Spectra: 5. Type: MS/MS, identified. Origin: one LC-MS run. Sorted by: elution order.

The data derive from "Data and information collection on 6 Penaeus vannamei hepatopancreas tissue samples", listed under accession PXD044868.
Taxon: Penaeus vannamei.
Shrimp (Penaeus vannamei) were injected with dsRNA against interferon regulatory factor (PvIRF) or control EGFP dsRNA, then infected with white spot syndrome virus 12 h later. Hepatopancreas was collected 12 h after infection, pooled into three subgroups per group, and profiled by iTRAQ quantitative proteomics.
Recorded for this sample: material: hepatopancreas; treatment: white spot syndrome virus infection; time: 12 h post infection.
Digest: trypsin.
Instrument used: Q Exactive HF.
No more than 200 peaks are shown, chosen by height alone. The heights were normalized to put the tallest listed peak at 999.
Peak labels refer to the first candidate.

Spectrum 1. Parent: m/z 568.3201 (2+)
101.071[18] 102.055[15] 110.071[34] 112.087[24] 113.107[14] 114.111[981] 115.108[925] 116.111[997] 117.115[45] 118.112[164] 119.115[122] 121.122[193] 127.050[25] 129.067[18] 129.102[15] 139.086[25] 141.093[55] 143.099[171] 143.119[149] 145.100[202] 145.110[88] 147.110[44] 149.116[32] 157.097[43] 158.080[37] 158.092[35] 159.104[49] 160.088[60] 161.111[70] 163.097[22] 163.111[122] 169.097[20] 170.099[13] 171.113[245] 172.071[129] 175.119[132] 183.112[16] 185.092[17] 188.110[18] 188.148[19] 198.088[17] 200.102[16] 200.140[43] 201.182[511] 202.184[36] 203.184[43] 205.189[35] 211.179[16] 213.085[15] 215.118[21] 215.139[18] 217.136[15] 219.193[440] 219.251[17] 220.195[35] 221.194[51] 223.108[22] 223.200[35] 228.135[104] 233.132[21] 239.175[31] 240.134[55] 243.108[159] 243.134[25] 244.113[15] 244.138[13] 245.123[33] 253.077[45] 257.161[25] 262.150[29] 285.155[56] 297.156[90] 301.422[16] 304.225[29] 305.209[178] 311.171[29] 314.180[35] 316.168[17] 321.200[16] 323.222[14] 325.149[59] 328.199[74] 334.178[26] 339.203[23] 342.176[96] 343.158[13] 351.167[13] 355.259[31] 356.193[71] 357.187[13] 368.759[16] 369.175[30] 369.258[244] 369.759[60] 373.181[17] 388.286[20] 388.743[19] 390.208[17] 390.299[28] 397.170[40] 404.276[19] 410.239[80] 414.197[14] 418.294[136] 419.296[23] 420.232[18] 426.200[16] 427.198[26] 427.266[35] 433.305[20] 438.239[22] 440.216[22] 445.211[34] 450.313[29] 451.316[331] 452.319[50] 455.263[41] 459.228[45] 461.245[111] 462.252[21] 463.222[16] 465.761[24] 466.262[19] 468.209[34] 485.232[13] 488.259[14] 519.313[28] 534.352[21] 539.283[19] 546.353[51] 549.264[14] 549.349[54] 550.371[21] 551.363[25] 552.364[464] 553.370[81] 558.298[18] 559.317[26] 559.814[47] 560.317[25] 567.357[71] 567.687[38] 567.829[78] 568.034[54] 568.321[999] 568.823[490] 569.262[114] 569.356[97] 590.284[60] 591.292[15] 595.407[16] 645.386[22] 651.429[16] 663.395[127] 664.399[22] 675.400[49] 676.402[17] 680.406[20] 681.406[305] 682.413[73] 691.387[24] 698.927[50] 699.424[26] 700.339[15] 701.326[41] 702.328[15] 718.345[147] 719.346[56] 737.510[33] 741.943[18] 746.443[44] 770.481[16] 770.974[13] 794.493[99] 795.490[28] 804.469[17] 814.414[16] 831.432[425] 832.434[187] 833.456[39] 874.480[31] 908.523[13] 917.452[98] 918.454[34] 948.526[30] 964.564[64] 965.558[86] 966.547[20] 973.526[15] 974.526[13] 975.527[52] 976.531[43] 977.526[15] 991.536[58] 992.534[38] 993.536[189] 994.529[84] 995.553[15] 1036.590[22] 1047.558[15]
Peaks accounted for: 175.119 = y1 +R, 262.150 = y2 +S, 390.208 = y3 +Q, 461.245 = y4 +A, 590.284 = y5 +E, 718.345 = y6 +Q, 418.294 = b1 +(+304.21)-L, 546.353 = b2 +Q, 675.400 = b3 +E, 746.443 = b4 +A, 874.480 = b5 +Q, 158.092 = y1-NH3, 244.138 = y2-H2O, 245.123 = y2-NH3, 373.181 = y3-NH3, 700.339 = y6-H2O, 701.326 = y6-NH3, 351.167 = y6-NH3++, 390.299 = a1, 559.317 = p-H2O++, 559.814 = p-NH3++, 568.321 = p++, 101.071 = Q immonium, 102.055 = E immonium, 112.087 = R-NH3 immonium, 305.209 = tag ion, 113.107 = tag reporter, 114.111 = tag reporter, 115.108 = tag reporter, 116.111 = tag reporter, 117.115 = tag reporter, 118.112 = tag reporter, 119.115 = tag reporter, 121.122 = tag reporter, 419.296 = b1 iso1, 462.252 = y4 iso1, 560.317 = p-NH3++ iso1, 568.823 = p++ iso1, 591.292 = y5 iso1, 676.402 = b3 iso1, 702.328 = y6-NH3 iso1, 719.346 = y6 iso1
Putative peptide: (+304.21)-LQEAQSR (confidence 90%)
PTMs: an iTRAQ 8-plex tag on the N-terminus
Mass error: -3.8 ppm
Intensity explained: 41%

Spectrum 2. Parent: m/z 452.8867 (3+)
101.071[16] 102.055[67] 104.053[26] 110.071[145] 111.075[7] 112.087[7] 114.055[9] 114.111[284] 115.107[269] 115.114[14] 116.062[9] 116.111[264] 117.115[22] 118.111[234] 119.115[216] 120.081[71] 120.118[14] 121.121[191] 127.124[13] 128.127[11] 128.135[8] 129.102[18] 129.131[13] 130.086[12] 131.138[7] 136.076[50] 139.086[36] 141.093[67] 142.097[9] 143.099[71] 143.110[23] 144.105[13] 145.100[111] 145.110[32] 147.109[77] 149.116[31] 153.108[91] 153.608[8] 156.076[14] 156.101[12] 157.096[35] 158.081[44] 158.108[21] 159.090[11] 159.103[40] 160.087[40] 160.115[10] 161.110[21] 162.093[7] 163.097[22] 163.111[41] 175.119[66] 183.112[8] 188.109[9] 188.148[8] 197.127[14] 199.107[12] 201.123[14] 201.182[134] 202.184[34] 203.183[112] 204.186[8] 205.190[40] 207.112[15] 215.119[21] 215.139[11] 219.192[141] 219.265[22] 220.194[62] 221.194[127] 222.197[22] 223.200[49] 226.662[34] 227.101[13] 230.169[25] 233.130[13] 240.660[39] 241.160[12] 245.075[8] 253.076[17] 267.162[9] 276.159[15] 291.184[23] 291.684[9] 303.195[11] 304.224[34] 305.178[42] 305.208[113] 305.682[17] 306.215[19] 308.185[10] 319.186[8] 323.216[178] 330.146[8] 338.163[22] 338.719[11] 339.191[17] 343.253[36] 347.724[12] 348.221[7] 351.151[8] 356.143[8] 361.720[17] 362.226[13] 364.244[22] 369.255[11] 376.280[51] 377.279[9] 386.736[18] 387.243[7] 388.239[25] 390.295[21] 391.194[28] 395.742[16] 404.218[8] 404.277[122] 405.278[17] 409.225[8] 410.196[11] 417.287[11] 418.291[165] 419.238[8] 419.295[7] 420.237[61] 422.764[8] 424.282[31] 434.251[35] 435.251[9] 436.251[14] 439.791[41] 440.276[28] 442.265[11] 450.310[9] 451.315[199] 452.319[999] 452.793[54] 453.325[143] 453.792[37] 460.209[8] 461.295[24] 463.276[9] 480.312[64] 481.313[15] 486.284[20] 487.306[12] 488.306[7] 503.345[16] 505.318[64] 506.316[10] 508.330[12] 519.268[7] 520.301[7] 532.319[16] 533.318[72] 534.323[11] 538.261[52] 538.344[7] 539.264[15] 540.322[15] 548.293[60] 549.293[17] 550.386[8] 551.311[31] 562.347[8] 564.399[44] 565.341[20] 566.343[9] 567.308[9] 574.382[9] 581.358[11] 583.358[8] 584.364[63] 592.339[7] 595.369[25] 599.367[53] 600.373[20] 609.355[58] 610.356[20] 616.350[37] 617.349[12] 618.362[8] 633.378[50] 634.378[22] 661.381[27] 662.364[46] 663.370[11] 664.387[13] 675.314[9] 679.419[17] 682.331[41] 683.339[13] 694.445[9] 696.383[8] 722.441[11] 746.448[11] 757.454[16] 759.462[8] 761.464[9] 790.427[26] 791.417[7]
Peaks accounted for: 175.119 = y1 +R, 391.194 = y3 +TD, 538.261 = y4 +F, 675.314 = y5 +H, 338.163 = y5++, 420.237 = b1 +(+304.21)-D, 567.308 = b2 +F, 682.331 = b3 +D, 410.196 = b4++ +H, 460.209 = y7-H2O++, 110.071 = H immonium, 112.087 = R-NH3 immonium, 114.111 = tag reporter, 115.107 = tag reporter, 115.114 = tag reporter, 116.111 = tag reporter, 117.115 = tag reporter, 118.111 = tag reporter, 119.115 = tag reporter, 120.118 = tag reporter, 121.121 = tag reporter, 111.075 = H immonium iso1, 539.264 = y4 iso1, 683.339 = b3 iso1
Putative peptide: (+304.21)-DFDHFTDR (confidence 90%)
PTMs: an iTRAQ 8-plex tag on the N-terminus
Mass error: -2.2 ppm
Intensity explained: 24%

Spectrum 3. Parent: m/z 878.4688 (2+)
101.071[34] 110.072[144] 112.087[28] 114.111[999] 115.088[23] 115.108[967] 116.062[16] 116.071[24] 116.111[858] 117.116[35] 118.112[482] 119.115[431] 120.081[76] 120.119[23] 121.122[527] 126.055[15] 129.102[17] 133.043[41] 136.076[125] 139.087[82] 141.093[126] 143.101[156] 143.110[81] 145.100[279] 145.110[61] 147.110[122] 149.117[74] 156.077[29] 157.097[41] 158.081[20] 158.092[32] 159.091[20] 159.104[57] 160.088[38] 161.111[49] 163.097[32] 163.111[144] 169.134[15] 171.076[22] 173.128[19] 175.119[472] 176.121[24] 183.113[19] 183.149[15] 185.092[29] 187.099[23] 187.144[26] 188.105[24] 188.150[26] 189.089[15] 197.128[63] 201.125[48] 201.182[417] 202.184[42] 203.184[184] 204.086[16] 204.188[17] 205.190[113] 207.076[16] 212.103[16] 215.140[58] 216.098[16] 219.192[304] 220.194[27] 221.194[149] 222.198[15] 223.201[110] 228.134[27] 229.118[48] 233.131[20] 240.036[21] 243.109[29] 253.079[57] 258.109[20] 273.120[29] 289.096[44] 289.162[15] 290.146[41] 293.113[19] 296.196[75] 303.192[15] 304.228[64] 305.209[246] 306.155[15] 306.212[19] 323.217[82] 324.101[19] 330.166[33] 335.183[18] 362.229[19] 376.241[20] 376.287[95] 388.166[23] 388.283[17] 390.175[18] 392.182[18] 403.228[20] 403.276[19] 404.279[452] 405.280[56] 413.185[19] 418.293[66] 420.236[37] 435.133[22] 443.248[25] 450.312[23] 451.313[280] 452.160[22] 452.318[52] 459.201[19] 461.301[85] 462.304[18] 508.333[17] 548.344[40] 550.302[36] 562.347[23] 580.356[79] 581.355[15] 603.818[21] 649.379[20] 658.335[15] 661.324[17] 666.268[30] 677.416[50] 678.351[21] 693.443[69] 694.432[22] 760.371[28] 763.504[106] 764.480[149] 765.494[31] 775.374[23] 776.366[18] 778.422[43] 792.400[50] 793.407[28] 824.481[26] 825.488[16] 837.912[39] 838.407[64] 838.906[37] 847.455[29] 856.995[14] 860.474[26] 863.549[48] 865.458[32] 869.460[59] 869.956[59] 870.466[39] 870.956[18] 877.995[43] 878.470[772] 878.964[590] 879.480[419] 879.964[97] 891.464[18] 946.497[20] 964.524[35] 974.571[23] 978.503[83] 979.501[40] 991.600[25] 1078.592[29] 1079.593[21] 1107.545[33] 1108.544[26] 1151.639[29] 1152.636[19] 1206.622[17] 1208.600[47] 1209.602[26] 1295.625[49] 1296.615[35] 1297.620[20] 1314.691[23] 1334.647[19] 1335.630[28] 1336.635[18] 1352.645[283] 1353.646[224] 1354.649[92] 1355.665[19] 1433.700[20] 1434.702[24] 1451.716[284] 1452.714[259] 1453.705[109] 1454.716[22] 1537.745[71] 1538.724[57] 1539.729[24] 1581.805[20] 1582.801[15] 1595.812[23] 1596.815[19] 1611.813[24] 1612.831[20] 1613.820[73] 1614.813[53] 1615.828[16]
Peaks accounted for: 175.119 = y1 +R, 290.146 = y2 +D, 403.228 = y3 +I, 550.302 = y4 +F, 678.351 = y5 +Q, 792.400 = y6 +N, 891.464 = y7 +V, 978.503 = y8 +S, 1107.545 = y9 +E, 1208.600 = y10 +T, 1295.625 = y11 +S, 1352.645 = y12 +G, 404.279 = b1 +(+304.21)-V, 461.301 = b2 +G, 548.344 = b3 +S, 649.379 = b4 +T, 778.422 = b5 +E, 865.458 = b6 +S, 964.524 = b7 +V, 1206.622 = b9 +NQ, 1581.805 = b12 +FID, 158.092 = y1-NH3, 273.120 = y2-NH3, 661.324 = y5-NH3, 775.374 = y6-NH3, 1334.647 = y12-H2O, 1335.630 = y12-NH3, 847.455 = b6-H2O, 376.287 = a1, 869.460 = p-H2O++, 390.175 = NQF internal, 101.071 = Q immonium, 112.087 = R-NH3 immonium, 114.111 = tag reporter, 115.108 = tag reporter, 116.111 = tag reporter, 117.116 = tag reporter, 118.112 = tag reporter, 119.115 = tag reporter, 120.119 = tag reporter, 121.122 = tag reporter, 176.121 = y1 iso1, 405.280 = b1 iso1, 462.304 = b2 iso1, 793.407 = y6 iso1, 869.956 = p-H2O++ iso1, 979.501 = y8 iso1, 1108.544 = y9 iso1, 1209.602 = y10 iso1, 1336.635 = y12-NH3 iso1, 1353.646 = y12 iso1, 1354.649 = y12 iso2, 1582.801 = b12 iso1
Putative peptide: (+304.21)-VGSTESVNQFIDR (confidence 90%)
PTMs: an iTRAQ 8-plex tag on the N-terminus
Mass error: +7.1 ppm
Intensity explained: 43%

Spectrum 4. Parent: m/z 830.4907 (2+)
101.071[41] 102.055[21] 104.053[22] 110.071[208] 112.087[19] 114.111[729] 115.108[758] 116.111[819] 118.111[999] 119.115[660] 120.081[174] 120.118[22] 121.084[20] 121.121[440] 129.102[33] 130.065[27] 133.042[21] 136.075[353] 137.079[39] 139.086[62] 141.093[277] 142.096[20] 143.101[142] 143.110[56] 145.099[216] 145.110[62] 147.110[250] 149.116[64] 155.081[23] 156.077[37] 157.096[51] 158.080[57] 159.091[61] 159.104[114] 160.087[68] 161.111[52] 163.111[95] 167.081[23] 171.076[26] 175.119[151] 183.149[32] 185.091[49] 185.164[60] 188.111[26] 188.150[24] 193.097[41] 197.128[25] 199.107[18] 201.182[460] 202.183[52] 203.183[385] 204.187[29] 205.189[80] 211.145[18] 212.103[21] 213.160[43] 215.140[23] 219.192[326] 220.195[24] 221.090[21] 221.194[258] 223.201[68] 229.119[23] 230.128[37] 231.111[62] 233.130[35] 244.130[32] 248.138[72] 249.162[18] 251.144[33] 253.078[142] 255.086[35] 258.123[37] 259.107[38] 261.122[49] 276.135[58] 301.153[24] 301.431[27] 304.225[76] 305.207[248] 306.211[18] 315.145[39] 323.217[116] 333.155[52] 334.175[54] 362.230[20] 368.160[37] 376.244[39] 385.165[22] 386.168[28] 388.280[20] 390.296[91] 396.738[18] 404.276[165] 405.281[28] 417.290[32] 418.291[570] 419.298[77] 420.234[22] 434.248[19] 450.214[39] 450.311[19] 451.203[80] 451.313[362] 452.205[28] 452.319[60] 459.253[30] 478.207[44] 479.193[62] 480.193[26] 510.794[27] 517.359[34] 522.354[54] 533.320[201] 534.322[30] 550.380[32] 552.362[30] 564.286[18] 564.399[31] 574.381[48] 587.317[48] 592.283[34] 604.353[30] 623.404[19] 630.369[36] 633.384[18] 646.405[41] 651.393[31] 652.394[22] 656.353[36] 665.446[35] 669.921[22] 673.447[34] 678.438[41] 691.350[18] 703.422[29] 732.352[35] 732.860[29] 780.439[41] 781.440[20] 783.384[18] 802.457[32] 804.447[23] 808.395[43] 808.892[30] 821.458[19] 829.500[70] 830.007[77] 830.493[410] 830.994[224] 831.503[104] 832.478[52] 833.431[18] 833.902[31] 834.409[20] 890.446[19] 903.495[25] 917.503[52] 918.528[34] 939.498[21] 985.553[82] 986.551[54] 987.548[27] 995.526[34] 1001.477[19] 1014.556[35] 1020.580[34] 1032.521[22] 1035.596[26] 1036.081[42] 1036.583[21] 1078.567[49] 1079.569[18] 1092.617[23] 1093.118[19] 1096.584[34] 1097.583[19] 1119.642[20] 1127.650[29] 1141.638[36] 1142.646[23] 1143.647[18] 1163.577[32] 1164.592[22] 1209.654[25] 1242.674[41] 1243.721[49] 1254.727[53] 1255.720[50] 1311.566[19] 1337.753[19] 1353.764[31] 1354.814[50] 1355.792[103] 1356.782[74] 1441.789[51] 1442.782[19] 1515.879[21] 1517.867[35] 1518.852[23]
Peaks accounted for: 451.313 = y1 +K(+304.21), 564.399 = y2 +I, 665.446 = y3 +T, 1014.556 = y6 +GEY, 1127.650 = y7 +L, 1242.674 = y8 +D, 418.291 = b1 +(+304.21)-L, 533.320 = b2 +D, 646.405 = b3 +L, 703.422 = b4 +G, 832.478 = b5 +E, 995.526 = b6 +Y, 1096.584 = b7 +T, 1209.654 = b8 +I, 1078.567 = b7-H2O, 390.296 = a1, 830.493 = p++, 102.055 = E immonium, 136.075 = Y immonium, 114.111 = tag reporter, 115.108 = tag reporter, 116.111 = tag reporter, 118.111 = tag reporter, 119.115 = tag reporter, 120.118 = tag reporter, 121.121 = tag reporter, 137.079 = Y immonium iso1, 419.298 = b1 iso1, 452.319 = y1 iso1, 534.322 = b2 iso1, 830.994 = p++ iso1, 831.503 = p++ iso2, 1079.569 = b7-H2O iso1, 1097.583 = b7 iso1
Putative peptide: (+304.21)-LDLGEYTIK(+304.21) (confidence 99%)
PTMs: an iTRAQ 8-plex tag on the N-terminus and an iTRAQ 8-plex tag on K9
Mass error: -2.2 ppm
Intensity explained: 45%

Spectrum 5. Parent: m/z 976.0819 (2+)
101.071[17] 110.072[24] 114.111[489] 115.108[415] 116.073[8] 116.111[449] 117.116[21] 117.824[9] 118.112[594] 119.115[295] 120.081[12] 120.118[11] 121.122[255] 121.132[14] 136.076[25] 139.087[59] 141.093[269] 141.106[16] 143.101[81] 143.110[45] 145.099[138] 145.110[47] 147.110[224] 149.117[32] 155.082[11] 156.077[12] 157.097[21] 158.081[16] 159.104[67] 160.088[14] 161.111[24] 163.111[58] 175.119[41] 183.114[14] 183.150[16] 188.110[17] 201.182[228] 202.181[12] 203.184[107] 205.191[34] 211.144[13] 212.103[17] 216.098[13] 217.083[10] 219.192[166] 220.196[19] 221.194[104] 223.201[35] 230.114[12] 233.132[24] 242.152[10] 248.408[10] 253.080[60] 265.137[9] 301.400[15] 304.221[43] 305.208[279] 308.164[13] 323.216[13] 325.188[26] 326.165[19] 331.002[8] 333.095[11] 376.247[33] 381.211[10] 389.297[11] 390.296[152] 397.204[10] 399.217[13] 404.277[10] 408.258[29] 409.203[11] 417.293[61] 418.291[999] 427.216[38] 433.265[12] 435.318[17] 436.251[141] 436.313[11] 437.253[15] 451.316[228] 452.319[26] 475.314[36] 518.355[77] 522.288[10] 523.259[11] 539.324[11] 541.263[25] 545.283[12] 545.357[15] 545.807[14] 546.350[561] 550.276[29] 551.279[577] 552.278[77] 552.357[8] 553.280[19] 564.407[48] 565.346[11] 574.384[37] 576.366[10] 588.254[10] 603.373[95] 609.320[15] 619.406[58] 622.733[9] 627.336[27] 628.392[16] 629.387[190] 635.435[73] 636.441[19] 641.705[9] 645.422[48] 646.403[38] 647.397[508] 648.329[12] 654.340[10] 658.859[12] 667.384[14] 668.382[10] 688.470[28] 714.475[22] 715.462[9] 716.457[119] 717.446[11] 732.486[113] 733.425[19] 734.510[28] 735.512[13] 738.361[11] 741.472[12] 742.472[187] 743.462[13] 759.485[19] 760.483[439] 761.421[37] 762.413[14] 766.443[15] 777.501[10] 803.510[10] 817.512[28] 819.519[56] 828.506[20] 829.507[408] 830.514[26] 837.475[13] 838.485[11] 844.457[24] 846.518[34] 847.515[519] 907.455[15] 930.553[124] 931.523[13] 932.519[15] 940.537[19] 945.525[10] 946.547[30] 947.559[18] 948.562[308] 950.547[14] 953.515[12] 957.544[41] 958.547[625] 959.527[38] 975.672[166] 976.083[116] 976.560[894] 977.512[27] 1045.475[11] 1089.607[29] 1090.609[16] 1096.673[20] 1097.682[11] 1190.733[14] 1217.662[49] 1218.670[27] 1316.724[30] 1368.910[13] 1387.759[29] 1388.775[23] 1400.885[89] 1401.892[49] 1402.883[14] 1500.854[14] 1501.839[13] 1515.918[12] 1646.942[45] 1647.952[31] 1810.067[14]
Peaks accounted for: 451.316 = y1 +K(+304.21), 564.407 = y2 +I, 635.435 = y3 +A, 734.510 = y4 +V, 545.357 = y7++ +NLQ, 1190.733 = y8 +T, 1400.885 = y10 +PL, 1515.918 = y11 +D, 436.251 = b1 +(+304.21)-M, 551.279 = b2 +D, 648.329 = b3 +P, 761.421 = b4 +L, 1089.607 = b7 +TNL, 1217.662 = b8 +Q, 1316.724 = b9 +V, 1387.759 = b10 +A, 1500.854 = b11 +I, 844.457 = b5-H2O, 408.258 = a1, 733.425 = a4, 976.083 = p++, 101.071 = Q immonium, 114.111 = tag reporter, 115.108 = tag reporter, 116.111 = tag reporter, 117.116 = tag reporter, 118.112 = tag reporter, 119.115 = tag reporter, 120.118 = tag reporter, 121.122 = tag reporter, 437.253 = b1 iso1, 452.319 = y1 iso1, 552.278 = b2 iso1, 553.280 = b2 iso2, 636.441 = y3 iso1, 735.512 = y4 iso1, 1090.609 = b7 iso1, 1218.670 = b8 iso1, 1401.892 = y10 iso1, 1402.883 = y10 iso2
Putative peptide: (+304.21)-MDPLTNLQVAIK(+304.21) (confidence 90%)
PTMs: an iTRAQ 8-plex tag on the N-terminus and an iTRAQ 8-plex tag on K12
Mass error: +3.0 ppm
Intensity explained: 29%